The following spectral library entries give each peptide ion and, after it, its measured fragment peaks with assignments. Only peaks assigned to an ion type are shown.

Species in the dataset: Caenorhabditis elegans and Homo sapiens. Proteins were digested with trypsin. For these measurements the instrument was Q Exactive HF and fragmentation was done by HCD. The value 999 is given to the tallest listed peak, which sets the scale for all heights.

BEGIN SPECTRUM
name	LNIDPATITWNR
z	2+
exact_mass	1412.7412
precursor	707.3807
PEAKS
(958.512,999) "y8"
(228.135,933) "b2"
(1073.540,213) "y9"
(200.140,203) "a2"
(211.108,180) "b2-NH3"
(175.119,129) "y1"
(169.098,127) "int. PA"
(576.291,126) "y4"
(790.422,125) "y6"
(343.162,96) "int. NID"
(141.102,87) "int. PA-CO"
(861.461,81) "y7"
(689.377,79) "y5"
(1186.623,76) "y10"
(479.761,72) "y8++"
(456.244,62) "b4"
(270.145,55) "int. PAT"
(941.492,51) "y8-NH3"
(341.220,51) "b3"
(475.243,48) "y3"
(252.135,38) "int. PAT-H2O"
(470.755,38) "y8-H2O++"
(215.140,35) "int. TI"
(289.162,35) "y2"
(213.087,33) "int. DP"
(439.223,33) "b4-NH3"
(187.145,32) "int. TI-CO"
(185.093,32) "int. DP-CO"
(284.125,32) "int. DPA"
(272.135,32) "y2-NH3"
END SPECTRUM
Match probability: 0.99

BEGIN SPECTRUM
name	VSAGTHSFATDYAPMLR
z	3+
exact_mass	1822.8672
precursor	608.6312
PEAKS
(136.076,999) "Imm-Y"
(516.298,953) "y4"
(175.120,440) "y1"
(750.401,323) "y6"
(587.337,322) "y5"
(258.652,281) "y4++"
(187.108,279) "b2"
(235.108,226) "int. SF"
(159.113,205) "a2"
(1074.485,145) "b11"
(419.243,141) "y3"
(1271.606,140) "y11"
(169.097,119) "b2-H2O"
(865.420,116) "y7"
(966.471,111) "y8"
(499.272,108) "y4-NH3"
(225.099,105) "int. HS"
(217.082,97) "int. TD"
(240.136,96) "b3-H2O"
(858.407,89) "b9"
(158.093,88) "y1-NH3"
(1037.510,88) "y9"
(258.147,78) "b3"
(159.076,78) "int. SA"
(288.203,73) "y2"
(207.112,70) "int. SF-CO"
END SPECTRUM
Match probability: 0.99

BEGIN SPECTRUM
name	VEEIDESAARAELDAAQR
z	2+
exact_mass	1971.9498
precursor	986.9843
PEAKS
(445.252,999) "y4"
(694.351,680) "y13++"
(1528.717,521) "b14"
(175.119,351) "y1"
(358.161,292) "b3"
(629.830,227) "y12++"
(873.433,220) "y8"
(229.118,216) "b2"
(872.928,168) "y16++"
(977.974,116) "prec-H2O++"
(808.405,108) "y15++"
(673.361,104) "y6"
(201.124,99) "a2"
(286.152,91) "y2-NH3"
(1241.633,81) "y12-NH3"
(1300.616,81) "b12"
(1485.694,80) "y14-NH3"
(1798.843,79) "b17"
(245.077,66) "int. DE"
(1012.514,56) "y9-NH3"
(1083.550,50) "y10-NH3"
(560.279,44) "y5"
(1770.859,40) "a17"
(303.178,40) "y2"
(1370.661,38) "y13-NH3"
(802.414,38) "y7"
(200.104,38) "int. AQ"
(863.918,37) "y16-H2O++"
(374.215,37) "y3"
(586.307,36) "y11++"
(1154.580,34) "y11-NH3"
(340.155,33) "b3-H2O"
(1171.549,32) "b11"
(259.092,31) "int. EE"
(1599.764,31) "b15"
(1100.516,30) "b10"
(357.186,25) "y3-NH3"
END SPECTRUM
Match probability: 0.99

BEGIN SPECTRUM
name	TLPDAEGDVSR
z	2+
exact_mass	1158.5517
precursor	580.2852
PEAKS
(187.144,999) "a2"
(473.217,640) "y9++"
(733.349,587) "y7"
(945.429,551) "y9"
(848.377,528) "y8"
(213.087,471) "int. PD"
(533.268,316) "y5"
(185.092,234) "int. PD-CO"
(361.220,208) "y3"
(284.125,191) "int. PDA"
(86.097,172) "Imm-L/I"
(215.139,168) "b2"
(662.311,147) "y6"
(175.120,143) "y1"
(262.151,76) "y2"
(413.167,67) "int. PDAE"
(464.210,59) "y9-H2O++"
(476.244,59) "y4"
(187.070,50) "int. DA"
(159.076,37) "int. DA-CO"
(158.092,34) "y1-NH3"
(102.055,28) "Imm-E"
(84.045,27) "Imm-E-H2O"
END SPECTRUM
Match probability: 0.99

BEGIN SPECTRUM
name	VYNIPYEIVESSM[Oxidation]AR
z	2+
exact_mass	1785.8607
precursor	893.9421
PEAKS
(1233.611,999) "y11-CH4SO"
(377.182,951) "b3"
(263.139,582) "b2"
(1297.614,498) "y11"
(235.144,328) "a2"
(136.076,290) "Imm-Y"
(390.164,141) "int. PYE"
(175.120,123) "y1"
(1037.489,110) "y9"
(908.436,88) "y8"
(731.366,84) "y7-CH4SO"
(503.251,82) "int. IPYE"
(696.299,67) "y6"
(795.366,60) "y7"
(1136.558,56) "y10-CH4SO"
(567.253,54) "y5"
(632.302,49) "y6-CH4SO"
(246.157,46) "y2"
(1200.571,42) "y10"
END SPECTRUM
Match probability: 0.99